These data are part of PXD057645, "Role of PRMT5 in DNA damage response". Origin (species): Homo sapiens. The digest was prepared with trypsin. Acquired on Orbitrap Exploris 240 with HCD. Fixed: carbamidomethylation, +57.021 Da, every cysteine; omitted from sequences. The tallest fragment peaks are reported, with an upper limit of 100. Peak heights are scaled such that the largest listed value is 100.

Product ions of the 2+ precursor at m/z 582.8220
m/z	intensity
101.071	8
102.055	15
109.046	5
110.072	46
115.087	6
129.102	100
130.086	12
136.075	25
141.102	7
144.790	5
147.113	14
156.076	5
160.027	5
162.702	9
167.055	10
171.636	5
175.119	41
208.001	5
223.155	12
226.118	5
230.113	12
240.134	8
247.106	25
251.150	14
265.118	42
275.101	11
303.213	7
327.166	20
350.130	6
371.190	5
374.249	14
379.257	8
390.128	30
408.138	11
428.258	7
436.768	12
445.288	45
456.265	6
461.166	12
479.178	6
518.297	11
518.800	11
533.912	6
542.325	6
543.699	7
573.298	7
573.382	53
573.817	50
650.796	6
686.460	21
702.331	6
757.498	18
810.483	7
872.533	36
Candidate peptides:
#1 EYDALKAAKR (prob. 99%)
PTMs: none
Chemical formula: C51H85N15O16
Calculated mass: 1163.6299 Da
Error: -0.4 ppm
Intensity explained: 55%
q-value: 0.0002
Observed mass: 1163.629 Da
Explained peaks:
102.055 a1
136.075 imm(Y)
175.119 y1
265.118 a2
275.101 b2-H2O
303.213 y2
374.249 y3
379.257 y7++
390.128 b3-H2O
408.138 b3
428.258 y4-NH3
436.768 y8++
445.288 y4
461.166 b4-H2O
479.178 b4
518.297 y9++
518.800 y9++ M+1
573.382 y5
573.817 precursor-H2O++
686.460 y6
757.498 y7
872.533 y8